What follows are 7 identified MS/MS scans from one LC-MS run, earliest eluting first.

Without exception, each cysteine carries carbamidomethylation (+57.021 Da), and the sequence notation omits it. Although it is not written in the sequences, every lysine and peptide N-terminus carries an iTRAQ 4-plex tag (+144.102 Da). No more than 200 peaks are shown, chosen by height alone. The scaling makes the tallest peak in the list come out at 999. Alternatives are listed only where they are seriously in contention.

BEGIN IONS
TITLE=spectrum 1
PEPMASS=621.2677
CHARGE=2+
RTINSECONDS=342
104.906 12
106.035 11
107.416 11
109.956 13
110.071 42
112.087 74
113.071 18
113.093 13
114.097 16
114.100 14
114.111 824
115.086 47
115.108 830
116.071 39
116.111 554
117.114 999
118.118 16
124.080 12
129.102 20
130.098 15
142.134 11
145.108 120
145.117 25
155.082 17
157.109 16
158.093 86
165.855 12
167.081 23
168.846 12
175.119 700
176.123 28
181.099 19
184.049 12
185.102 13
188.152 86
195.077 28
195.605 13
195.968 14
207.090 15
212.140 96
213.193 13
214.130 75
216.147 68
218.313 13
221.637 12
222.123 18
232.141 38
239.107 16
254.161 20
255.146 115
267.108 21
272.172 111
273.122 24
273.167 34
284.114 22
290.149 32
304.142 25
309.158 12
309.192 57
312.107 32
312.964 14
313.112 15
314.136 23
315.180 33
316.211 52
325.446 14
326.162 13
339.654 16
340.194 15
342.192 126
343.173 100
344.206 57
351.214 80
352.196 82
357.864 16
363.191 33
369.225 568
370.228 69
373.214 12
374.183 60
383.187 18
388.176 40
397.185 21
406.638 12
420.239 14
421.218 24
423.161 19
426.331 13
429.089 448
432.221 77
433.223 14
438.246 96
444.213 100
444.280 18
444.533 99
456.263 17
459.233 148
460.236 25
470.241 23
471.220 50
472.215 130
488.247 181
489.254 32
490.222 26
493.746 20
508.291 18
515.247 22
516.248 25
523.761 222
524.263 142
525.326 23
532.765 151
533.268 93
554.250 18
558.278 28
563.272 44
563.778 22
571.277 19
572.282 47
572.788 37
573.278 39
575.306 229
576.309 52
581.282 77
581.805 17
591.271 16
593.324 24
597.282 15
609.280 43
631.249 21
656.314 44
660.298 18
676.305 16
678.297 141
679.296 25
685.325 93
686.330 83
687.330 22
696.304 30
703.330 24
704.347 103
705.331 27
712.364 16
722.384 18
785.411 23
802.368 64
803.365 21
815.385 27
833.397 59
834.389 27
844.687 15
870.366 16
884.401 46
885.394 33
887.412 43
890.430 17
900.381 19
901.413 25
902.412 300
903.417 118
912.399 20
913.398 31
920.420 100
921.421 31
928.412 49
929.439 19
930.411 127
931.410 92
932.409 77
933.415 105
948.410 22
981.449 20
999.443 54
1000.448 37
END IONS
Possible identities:
  AGADGGT(ph)PTDR (99%)
Explained intensity: 44%
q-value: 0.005
Assignments: 112.087 is imm R-NH3, 113.093 is imm R-NH3 isotope, 114.111 is tag reporter, 115.108 is tag reporter, 116.111 is tag reporter, 117.114 is tag reporter, 118.118 is tag reporter isotope, 145.108 is intact tag, 157.109 is y1-H2O, 158.093 is y1-NH3, 175.119 is y1, 176.123 is y1 isotope, 188.152 is a1, 216.147 is b1, 273.122 is y2-NH3, 273.167 is b2, 290.149 is y2, 314.136 is int PTD, 316.211 is a3, 344.206 is b3, 459.233 is b4, 460.236 is b4 isotope, 470.241 is y4-H2O, 471.220 is y4-NH3, 488.247 is y4, 489.254 is y4 isotope, 572.282 is parent-H3PO4++, 572.788 is parent-H3PO4++ isotope, 573.278 is b6, 656.314 is b7-H3PO4, 685.325 is y7-H3PO4, 686.330 is y7-H3PO4 isotope, 687.330 is y7-H3PO4 2nd isotope, 928.412 is y10-H3PO4

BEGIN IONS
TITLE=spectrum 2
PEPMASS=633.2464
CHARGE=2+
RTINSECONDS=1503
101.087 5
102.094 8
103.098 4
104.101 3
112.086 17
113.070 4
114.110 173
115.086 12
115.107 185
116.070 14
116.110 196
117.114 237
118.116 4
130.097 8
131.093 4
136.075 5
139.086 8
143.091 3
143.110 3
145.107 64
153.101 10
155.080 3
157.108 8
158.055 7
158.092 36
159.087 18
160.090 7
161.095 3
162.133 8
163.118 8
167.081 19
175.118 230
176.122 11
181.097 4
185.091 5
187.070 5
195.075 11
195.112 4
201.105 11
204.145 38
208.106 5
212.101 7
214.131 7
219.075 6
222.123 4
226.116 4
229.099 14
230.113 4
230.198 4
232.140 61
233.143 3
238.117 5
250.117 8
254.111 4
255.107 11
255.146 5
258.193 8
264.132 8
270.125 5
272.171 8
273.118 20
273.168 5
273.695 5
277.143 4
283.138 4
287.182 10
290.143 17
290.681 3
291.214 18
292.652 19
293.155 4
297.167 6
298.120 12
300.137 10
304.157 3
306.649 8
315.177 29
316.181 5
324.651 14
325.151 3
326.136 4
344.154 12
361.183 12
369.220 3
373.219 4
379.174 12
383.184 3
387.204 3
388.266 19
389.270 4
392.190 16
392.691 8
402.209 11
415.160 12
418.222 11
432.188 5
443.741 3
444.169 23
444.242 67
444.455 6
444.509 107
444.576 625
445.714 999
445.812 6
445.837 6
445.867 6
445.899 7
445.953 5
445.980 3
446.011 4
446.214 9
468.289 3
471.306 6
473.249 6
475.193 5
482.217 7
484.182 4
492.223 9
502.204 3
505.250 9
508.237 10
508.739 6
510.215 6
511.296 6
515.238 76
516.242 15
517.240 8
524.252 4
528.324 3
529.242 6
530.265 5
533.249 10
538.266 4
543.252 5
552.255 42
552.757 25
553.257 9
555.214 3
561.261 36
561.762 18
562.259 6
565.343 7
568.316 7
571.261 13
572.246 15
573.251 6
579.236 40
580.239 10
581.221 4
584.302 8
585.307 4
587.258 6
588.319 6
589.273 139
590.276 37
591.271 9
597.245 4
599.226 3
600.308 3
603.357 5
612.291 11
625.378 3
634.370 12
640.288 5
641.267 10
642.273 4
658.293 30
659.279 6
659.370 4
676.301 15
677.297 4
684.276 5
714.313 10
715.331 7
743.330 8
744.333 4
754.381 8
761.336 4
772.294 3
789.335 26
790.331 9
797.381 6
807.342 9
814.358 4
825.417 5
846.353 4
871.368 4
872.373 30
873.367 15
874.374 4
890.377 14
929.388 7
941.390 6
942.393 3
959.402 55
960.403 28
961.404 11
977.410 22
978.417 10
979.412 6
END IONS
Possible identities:
  SM(ox)MS(ph)PMADR (99%)
Explained intensity: 36%
Assignments: 112.086 is imm R-NH3, 114.110 is tag reporter, 115.107 is tag reporter, 116.110 is tag reporter, 117.114 is tag reporter, 118.116 is tag reporter isotope, 145.107 is intact tag, 157.108 is y1-H2O, 158.092 is y1-NH3, 175.118 is y1, 176.122 is y1 isotope, 204.145 is a1, 232.140 is b1, 233.143 is b1 isotope, 273.118 is y2-NH3, 290.143 is y2, 300.137 is int PMA, 315.177 is b2-CH4SO, 316.181 is b2-CH4SO isotope, 344.154 is y3-NH3, 361.183 is y3, 379.174 is b2, 415.160 is int PMAD, 446.214 is b3-CH4SO, 475.193 is y4-NH3, 482.217 is a3, 492.223 is y4, 510.215 is b3, 571.261 is y5-H2O, 572.246 is y5-NH3, 573.251 is y5-NH3 isotope, 579.236 is b4-H3PO4, 580.239 is b4-H3PO4 isotope, 589.273 is y5, 590.276 is y5 isotope, 591.271 is y5 2nd isotope, 658.293 is y6-H3PO4, 789.335 is y7-H3PO4, 790.331 is y7-H3PO4 isotope

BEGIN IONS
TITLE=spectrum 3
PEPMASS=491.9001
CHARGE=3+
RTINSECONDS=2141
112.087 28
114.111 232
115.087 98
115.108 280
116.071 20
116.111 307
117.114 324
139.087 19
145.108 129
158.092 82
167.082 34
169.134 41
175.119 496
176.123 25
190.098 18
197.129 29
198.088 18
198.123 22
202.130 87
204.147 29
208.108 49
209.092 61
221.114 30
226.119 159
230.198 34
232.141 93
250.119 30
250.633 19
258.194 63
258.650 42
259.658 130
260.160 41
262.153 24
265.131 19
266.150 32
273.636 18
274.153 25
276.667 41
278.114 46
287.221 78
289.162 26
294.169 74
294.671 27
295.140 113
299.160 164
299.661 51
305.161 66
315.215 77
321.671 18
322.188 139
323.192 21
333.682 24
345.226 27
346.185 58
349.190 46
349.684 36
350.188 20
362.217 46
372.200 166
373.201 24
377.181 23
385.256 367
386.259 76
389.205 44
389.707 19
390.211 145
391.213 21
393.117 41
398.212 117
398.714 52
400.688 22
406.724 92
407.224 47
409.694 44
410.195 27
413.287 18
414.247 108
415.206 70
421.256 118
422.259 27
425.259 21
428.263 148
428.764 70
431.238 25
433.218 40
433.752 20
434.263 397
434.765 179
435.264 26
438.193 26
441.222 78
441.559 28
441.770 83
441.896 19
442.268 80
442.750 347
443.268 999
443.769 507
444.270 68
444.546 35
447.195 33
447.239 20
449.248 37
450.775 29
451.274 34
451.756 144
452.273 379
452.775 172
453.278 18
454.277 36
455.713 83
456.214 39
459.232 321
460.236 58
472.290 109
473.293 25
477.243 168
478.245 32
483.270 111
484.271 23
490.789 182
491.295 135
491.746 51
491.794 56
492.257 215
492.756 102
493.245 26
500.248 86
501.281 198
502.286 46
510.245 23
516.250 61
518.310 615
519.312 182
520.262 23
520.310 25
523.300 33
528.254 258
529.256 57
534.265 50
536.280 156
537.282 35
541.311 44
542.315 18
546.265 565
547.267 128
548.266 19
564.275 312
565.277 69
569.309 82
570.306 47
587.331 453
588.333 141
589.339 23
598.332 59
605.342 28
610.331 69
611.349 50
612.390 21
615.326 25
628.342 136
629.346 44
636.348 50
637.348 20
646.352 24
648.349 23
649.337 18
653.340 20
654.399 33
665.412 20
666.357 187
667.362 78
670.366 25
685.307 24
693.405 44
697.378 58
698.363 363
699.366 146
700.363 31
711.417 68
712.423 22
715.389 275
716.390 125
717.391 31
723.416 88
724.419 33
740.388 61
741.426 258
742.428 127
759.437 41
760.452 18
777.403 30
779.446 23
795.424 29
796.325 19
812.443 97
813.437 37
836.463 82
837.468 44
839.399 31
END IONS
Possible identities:
  SGTSSPQS(ph)PVFR (99%)
Explained intensity: 38%
Assignments: 112.087 is imm R-NH3, 114.111 is tag reporter, 115.108 is tag reporter, 116.111 is tag reporter, 117.114 is tag reporter, 145.108 is intact tag, 158.092 is y1-NH3, 175.119 is y1, 176.123 is y1 isotope, 204.147 is a1, 232.141 is b1, 259.658 is y4++, 260.160 is y4++ isotope, 289.162 is b2, 294.169 is y5-H3PO4++, 294.671 is y5-H3PO4++ isotope, 305.161 is y2-NH3, 322.188 is y2, 323.192 is y2 isotope, 362.217 is a3, 372.200 is b3-H2O, 373.201 is b3-H2O isotope, 390.211 is b3, 391.213 is b3 isotope, 393.117 is int PQS(ph), 406.724 is y7-H3PO4++, 407.224 is y7-H3PO4++ isotope, 421.256 is y3, 422.259 is y3 isotope, 447.195 is y7-NH3++, 449.248 is a4, 455.713 is y7++, 456.214 is y7++ isotope, 477.243 is b4, 478.245 is b4 isotope, 501.281 is y4-NH3, 502.286 is y4-NH3 isotope, 518.310 is y4, 519.312 is y4 isotope, 520.310 is y4 2nd isotope, 536.280 is a5, 537.282 is a5 isotope, 546.265 is b5-H2O, 547.267 is b5-H2O isotope, 548.266 is b5-H2O 2nd isotope, 564.275 is b5, 565.277 is b5 isotope, 587.331 is y5-H3PO4, 588.333 is y5-H3PO4 isotope, 589.339 is y5-H3PO4 2nd isotope, 685.307 is y5, 715.389 is y6-H3PO4, 716.390 is y6-H3PO4 isotope, 717.391 is y6-H3PO4 2nd isotope, 812.443 is y7-H3PO4, 813.437 is y7-H3PO4 isotope

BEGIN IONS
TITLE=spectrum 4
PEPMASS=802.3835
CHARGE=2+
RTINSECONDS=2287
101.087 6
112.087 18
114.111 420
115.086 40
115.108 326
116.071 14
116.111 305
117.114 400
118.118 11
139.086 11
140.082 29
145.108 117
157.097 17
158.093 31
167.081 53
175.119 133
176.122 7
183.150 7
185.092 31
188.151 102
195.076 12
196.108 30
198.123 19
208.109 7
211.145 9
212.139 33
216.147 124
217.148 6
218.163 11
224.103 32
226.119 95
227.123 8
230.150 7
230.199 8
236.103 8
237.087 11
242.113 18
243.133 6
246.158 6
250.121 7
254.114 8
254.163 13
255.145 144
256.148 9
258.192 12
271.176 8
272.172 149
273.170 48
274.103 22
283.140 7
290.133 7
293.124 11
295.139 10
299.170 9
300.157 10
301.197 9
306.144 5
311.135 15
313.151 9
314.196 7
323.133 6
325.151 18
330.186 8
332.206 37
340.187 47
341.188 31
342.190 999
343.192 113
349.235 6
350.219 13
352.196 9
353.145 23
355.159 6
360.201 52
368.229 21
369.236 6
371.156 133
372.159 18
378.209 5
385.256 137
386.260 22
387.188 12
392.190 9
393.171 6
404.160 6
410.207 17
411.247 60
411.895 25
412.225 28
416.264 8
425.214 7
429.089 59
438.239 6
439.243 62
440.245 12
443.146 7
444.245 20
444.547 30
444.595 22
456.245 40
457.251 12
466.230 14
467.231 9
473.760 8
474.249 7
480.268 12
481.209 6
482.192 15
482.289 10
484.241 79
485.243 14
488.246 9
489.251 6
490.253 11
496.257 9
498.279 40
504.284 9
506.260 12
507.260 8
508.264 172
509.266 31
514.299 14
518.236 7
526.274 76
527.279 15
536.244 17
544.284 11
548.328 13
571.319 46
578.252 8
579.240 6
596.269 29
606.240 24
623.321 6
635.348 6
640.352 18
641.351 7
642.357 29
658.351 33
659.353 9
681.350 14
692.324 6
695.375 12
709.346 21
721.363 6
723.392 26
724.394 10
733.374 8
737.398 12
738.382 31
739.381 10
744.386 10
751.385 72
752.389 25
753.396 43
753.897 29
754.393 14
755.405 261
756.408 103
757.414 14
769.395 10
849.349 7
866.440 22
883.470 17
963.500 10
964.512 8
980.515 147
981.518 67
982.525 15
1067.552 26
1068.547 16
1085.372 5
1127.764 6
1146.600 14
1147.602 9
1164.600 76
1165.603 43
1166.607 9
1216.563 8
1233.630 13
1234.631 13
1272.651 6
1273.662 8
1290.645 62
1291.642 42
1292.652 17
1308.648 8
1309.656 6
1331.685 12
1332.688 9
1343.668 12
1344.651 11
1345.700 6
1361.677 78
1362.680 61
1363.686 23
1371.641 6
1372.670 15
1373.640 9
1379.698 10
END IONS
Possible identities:
  AGS(ph)PSPQPSGELPR (99%)
Explained intensity: 76%
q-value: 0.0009
Assignments: 112.087 is imm R-NH3, 114.111 is tag reporter, 115.108 is tag reporter, 116.111 is tag reporter, 117.114 is tag reporter, 118.118 is tag reporter isotope, 145.108 is intact tag, 157.097 is int PS-CO, 158.093 is y1-NH3, 167.081 is int PS-H2O, 175.119 is y1, 176.122 is y1 isotope, 183.150 is int LP-CO, 185.092 is int PS, 188.151 is a1, 198.123 is int PQ-CO, 211.145 is int LP, 216.147 is b1, 217.148 is b1 isotope, 224.103 is int PSG-H2O, 226.119 is int PQ, 227.123 is int PQ isotope, 242.113 is int PSG, 243.133 is int EL, 254.163 is y2-H2O, 255.145 is y2-NH3, 256.148 is y2-NH3 isotope, 272.172 is y2, 273.170 is b2, 274.103 is int SGE, 295.139 is int SPQ-H2O, 300.157 is int GEL, 313.151 is int SPQ, 340.187 is int ELP, 342.190 is b3-H3PO4, 343.192 is b3-H3PO4 isotope, 368.229 is y3-NH3, 369.236 is y3-NH3 isotope, 371.156 is int PSGE, 372.159 is int PSGE isotope, 378.209 is y7++, 385.256 is y3, 386.260 is y3 isotope, 387.188 is int SGEL, 410.207 is int PSPQ, 439.243 is b4-H3PO4, 440.245 is b4-H3PO4 isotope, 467.231 is int PQPSG, 484.241 is int PSGEL, 485.243 is int PSGEL isotope, 507.260 is int PSPQP, 514.299 is y4, 526.274 is b5-H3PO4, 527.279 is b5-H3PO4 isotope, 571.319 is y5, 596.269 is int PQPSGE, 606.240 is b5-H2O, 623.321 is b6-H3PO4, 658.351 is y6, 659.353 is y6 isotope, 737.398 is y7-H2O, 738.382 is y7-NH3, 739.381 is y7-NH3 isotope, 751.385 is b7-H3PO4, 752.389 is b7-H3PO4 isotope, 753.396 is parent-H3PO4++, 753.897 is parent-H3PO4++ isotope, 754.393 is parent-H3PO4++ 2nd isotope, 755.405 is y7, 756.408 is y7 isotope, 757.414 is y7 2nd isotope, 866.440 is y8-NH3, 883.470 is y8, 980.515 is y9, 981.518 is y9 isotope, 982.525 is y9 2nd isotope, 1067.552 is y10, 1068.547 is y10 isotope, 1146.600 is y11-H2O, 1147.602 is y11-H2O isotope, 1164.600 is y11, 1165.603 is y11 isotope, 1166.607 is y11 2nd isotope, 1233.630 is y12-H3PO4, 1234.631 is y12-H3PO4 isotope, 1290.645 is y13-H3PO4, 1291.642 is y13-H3PO4 isotope, 1292.652 is y13-H3PO4 2nd isotope

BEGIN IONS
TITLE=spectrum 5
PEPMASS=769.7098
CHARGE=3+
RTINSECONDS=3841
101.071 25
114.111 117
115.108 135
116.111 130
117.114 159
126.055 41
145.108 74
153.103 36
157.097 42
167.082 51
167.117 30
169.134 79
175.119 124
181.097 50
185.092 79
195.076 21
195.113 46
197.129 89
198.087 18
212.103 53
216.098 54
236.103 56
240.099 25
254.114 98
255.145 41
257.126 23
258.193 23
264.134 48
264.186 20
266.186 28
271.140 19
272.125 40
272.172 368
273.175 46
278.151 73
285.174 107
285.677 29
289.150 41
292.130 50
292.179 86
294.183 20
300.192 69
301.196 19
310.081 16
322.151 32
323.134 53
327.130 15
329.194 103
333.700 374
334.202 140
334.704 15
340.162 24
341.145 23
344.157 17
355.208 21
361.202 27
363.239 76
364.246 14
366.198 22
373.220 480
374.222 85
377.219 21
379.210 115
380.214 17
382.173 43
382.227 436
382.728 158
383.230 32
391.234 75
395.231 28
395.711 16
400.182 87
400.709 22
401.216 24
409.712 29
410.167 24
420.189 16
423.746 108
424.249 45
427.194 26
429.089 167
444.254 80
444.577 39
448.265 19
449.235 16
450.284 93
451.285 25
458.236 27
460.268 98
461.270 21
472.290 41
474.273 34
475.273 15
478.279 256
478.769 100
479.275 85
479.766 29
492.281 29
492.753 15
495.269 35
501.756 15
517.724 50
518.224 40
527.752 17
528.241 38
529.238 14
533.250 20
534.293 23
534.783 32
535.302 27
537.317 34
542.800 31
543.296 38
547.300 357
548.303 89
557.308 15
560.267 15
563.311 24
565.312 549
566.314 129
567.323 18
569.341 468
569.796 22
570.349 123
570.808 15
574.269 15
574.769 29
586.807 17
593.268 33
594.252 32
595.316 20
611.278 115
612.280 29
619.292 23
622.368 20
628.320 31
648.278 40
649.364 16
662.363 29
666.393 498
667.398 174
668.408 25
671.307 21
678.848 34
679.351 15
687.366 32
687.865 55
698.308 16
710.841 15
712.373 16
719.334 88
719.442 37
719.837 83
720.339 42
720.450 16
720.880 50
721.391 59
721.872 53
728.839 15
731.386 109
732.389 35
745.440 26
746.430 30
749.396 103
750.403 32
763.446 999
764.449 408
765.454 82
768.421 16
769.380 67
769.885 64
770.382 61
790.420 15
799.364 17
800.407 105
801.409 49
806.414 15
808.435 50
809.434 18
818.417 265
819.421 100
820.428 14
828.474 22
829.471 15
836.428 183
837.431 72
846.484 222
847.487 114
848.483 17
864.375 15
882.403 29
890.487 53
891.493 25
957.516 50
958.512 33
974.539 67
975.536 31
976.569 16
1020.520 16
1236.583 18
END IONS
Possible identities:
  FSVSPSSPSSQQT(ph)PPPVTPR (98%)
Explained intensity: 74%
Assignments: 101.071 is imm Q, 114.111 is tag reporter, 115.108 is tag reporter, 116.111 is tag reporter, 117.114 is tag reporter, 145.108 is intact tag, 157.097 is int SP-CO, 167.082 is int SP-H2O, 167.117 is int PP-CO, 169.134 is int PV-CO, 175.119 is y1, 185.092 is int SP, 195.113 is int PP, 197.129 is int PV, 198.087 is int SQ-H2O, 216.098 is int SQ, 254.114 is int SPS-H2O, 255.145 is y2-NH3, 257.126 is int QQ, 264.186 is a1, 272.125 is int SPS, 272.172 is y2, 273.175 is y2 isotope, 285.174 is y5++, 285.677 is y5++ isotope, 292.179 is b1, 294.183 is int PPV, 310.081 is int QT(ph), 333.700 is y6++, 334.202 is y6++ isotope, 334.704 is y6++ 2nd isotope, 344.157 is int SQQ, 355.208 is y3-H2O, 361.202 is b2-H2O, 373.220 is y3, 374.222 is y3 isotope, 379.210 is b2, 380.214 is b2 isotope, 382.227 is y7++, 382.728 is y7++ isotope, 383.230 is y7++ 2nd isotope, 391.234 is int PPPV, 395.231 is int PPVT, 400.182 is int PSSQ, 423.746 is y8-H3PO4++, 424.249 is y8-H3PO4++ isotope, 450.284 is a3, 451.285 is a3 isotope, 460.268 is b3-H2O, 461.270 is b3-H2O isotope, 472.290 is y4, 478.279 is b3, 479.275 is b3 isotope, 492.281 is int PPPVT, 528.241 is int PSSQQ, 529.238 is int PSSQQ isotope, 537.317 is a4, 547.300 is b4-H2O, 548.303 is b4-H2O isotope, 565.312 is b4, 566.314 is b4 isotope, 567.323 is b4 2nd isotope, 569.341 is y5, 570.349 is y5 isotope, 595.316 is y11-H3PO4++, 649.364 is y6-NH3, 662.363 is b5, 666.393 is y6, 667.398 is y6 isotope, 668.408 is y6 2nd isotope, 687.366 is y13-H3PO4++, 721.391 is a6, 731.386 is b6-H2O, 732.389 is b6-H2O isotope, 745.440 is y7-H2O, 749.396 is b6, 750.403 is b6 isotope, 763.446 is y7, 764.449 is y7 isotope, 765.454 is y7 2nd isotope, 808.435 is a7, 809.434 is a7 isotope, 818.417 is b7-H2O, 819.421 is b7-H2O isotope, 820.428 is b7-H2O 2nd isotope, 836.428 is b7, 837.431 is b7 isotope, 846.484 is y8-H3PO4, 847.487 is y8-H3PO4 isotope, 848.483 is y8-H3PO4 2nd isotope, 974.539 is y9-H3PO4, 975.536 is y9-H3PO4 isotope, 1020.520 is b9

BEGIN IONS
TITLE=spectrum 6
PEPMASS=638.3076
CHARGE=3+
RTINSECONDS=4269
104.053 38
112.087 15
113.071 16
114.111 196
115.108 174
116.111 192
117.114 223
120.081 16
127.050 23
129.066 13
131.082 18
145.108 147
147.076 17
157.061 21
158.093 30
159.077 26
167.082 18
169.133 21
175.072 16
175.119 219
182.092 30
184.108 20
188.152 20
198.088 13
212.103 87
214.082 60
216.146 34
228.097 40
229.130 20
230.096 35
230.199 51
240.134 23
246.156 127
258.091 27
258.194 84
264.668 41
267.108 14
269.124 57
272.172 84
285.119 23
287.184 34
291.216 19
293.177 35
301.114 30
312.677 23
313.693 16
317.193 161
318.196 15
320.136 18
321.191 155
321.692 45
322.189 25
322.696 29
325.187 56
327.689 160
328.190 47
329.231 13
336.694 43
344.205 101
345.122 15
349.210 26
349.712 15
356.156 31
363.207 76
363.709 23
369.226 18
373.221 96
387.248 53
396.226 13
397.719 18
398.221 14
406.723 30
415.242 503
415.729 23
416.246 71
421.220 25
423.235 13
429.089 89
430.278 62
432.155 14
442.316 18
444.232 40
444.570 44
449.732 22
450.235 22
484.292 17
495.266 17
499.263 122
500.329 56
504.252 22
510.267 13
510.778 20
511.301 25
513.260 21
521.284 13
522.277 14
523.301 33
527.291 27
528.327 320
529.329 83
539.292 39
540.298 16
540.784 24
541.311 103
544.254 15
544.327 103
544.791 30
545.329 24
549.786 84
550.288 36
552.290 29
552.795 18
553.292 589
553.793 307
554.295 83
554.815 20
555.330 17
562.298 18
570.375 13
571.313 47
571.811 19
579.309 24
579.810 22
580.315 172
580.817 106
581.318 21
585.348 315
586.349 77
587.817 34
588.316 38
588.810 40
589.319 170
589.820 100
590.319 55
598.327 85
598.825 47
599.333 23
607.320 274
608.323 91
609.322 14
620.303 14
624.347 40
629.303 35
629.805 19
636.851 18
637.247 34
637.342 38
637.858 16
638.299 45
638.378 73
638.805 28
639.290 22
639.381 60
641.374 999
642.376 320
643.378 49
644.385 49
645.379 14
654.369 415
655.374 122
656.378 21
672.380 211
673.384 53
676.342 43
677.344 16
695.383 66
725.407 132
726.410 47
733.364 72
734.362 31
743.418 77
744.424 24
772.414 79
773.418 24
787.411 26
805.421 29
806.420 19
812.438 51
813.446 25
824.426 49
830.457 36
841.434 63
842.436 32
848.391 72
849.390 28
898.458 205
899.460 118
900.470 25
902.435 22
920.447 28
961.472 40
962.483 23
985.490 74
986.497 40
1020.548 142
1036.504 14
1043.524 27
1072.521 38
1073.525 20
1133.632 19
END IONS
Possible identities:
  AAGALGSASSGS(ph)MPNLAAR (98%)
Explained intensity: 55%
Assignments: 104.053 is imm M, 112.087 is imm R-NH3, 114.111 is tag reporter, 115.108 is tag reporter, 116.111 is tag reporter, 117.114 is tag reporter, 129.066 is int AG, 131.082 is int SA-CO, 145.108 is intact tag, 147.076 is int SS-CO, 157.061 is int SS-H2O, 158.093 is y1-NH3, 159.077 is int SA, 175.072 is int SS, 175.119 is y1, 184.108 is int PN-CO, 188.152 is a1, 212.103 is int PN, 216.146 is b1, 229.130 is y2-NH3, 246.156 is y2, 287.184 is b2, 312.677 is y6-NH3++, 317.193 is y3, 318.196 is y3 isotope, 321.191 is y6++, 321.692 is y6++ isotope, 322.189 is y6++ 2nd isotope, 325.187 is int PNL, 344.205 is b3, 387.248 is a4, 396.226 is int PNLA, 415.242 is b4, 416.246 is b4 isotope, 421.220 is y8-H3PO4++, 430.278 is y4, 449.732 is y9-H3PO4++, 450.235 is y9-H3PO4++ isotope, 500.329 is a5, 527.291 is y5-NH3, 528.327 is b5, 529.329 is b5 isotope, 585.348 is b6, 586.349 is b6 isotope, 624.347 is y6-NH3, 638.299 is parent+++, 641.374 is y6, 642.376 is y6 isotope, 643.378 is y6 2nd isotope, 644.385 is a7, 645.379 is a7 isotope, 654.369 is b7-H2O, 655.374 is b7-H2O isotope, 656.378 is b7-H2O 2nd isotope, 672.380 is b7, 673.384 is b7 isotope, 725.407 is b8-H2O, 726.410 is b8-H2O isotope, 743.418 is b8, 744.424 is b8 isotope, 772.414 is y7, 773.418 is y7 isotope, 812.438 is b9-H2O, 813.446 is b9-H2O isotope, 830.457 is b9, 841.434 is y8-H3PO4, 842.436 is y8-H3PO4 isotope, 898.458 is y9-H3PO4, 899.460 is y9-H3PO4 isotope, 900.470 is y9-H3PO4 2nd isotope, 985.490 is y10-H3PO4, 986.497 is y10-H3PO4 isotope, 1043.524 is b12-H3PO4, 1072.521 is y11-H3PO4, 1073.525 is y11-H3PO4 isotope

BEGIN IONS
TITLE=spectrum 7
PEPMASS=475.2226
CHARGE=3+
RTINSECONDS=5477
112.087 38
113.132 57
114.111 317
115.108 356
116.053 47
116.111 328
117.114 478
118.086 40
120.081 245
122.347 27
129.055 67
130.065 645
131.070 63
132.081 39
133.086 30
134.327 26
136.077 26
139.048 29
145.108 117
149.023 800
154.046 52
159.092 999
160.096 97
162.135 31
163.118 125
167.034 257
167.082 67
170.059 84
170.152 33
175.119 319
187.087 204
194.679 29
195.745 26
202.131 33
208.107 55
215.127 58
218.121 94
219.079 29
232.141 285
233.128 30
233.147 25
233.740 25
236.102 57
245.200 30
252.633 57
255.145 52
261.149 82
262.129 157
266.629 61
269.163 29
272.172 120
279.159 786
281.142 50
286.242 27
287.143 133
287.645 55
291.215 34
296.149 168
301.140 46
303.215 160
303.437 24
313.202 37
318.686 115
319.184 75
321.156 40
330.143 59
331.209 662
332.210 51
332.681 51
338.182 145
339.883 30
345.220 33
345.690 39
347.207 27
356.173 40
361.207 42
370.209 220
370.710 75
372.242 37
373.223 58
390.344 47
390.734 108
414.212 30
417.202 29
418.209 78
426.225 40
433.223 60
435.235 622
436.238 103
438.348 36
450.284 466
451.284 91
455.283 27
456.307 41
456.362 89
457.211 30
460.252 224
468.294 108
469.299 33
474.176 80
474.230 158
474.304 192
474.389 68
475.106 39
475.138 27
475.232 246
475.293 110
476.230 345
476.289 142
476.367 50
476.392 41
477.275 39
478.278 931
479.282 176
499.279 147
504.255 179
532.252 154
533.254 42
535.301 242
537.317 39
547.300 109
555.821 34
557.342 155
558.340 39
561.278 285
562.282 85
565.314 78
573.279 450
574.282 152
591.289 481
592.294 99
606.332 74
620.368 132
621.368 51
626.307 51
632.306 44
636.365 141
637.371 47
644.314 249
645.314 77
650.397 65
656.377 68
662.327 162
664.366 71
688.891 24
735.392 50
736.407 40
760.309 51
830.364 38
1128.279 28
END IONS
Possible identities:
  SVFWASS(ph)PYR (98%)
Explained intensity: 44%
Assignments: 112.087 is imm R-NH3, 114.111 is tag reporter, 115.108 is tag reporter, 116.111 is tag reporter, 117.114 is tag reporter, 120.081 is imm F, 136.077 is imm Y, 145.108 is intact tag, 159.092 is imm W, 160.096 is imm W isotope, 175.119 is y1, 218.121 is y3++, 232.141 is b1, 233.147 is b1 isotope, 252.633 is y4-H3PO4++, 296.149 is y5-H3PO4++, 303.215 is a2, 313.202 is b2-H2O, 321.156 is y2-NH3, 331.209 is b2, 332.210 is b2 isotope, 338.182 is y2, 418.209 is y3-NH3, 433.223 is int VFW, 435.235 is y3, 436.238 is y3 isotope, 450.284 is a3, 451.284 is a3 isotope, 478.278 is b3, 479.282 is b3 isotope, 504.255 is y4-H3PO4, 591.289 is y5-H3PO4, 592.294 is y5-H3PO4 isotope, 662.327 is y6-H3PO4, 735.392 is b5, 736.407 is b5 isotope, 760.309 is y6

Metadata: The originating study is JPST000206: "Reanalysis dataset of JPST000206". Organism(s): Homo sapiens. The sample: strain: HCT116; material: cells; extract: IMAC phosphopeptide enrichment; itraq mix: metastatic clone (116, 117) and non-metastatic parent clone (114, 115). The protease used was trypsin. Instrument for these spectra: LTQ Orbitrap Velos.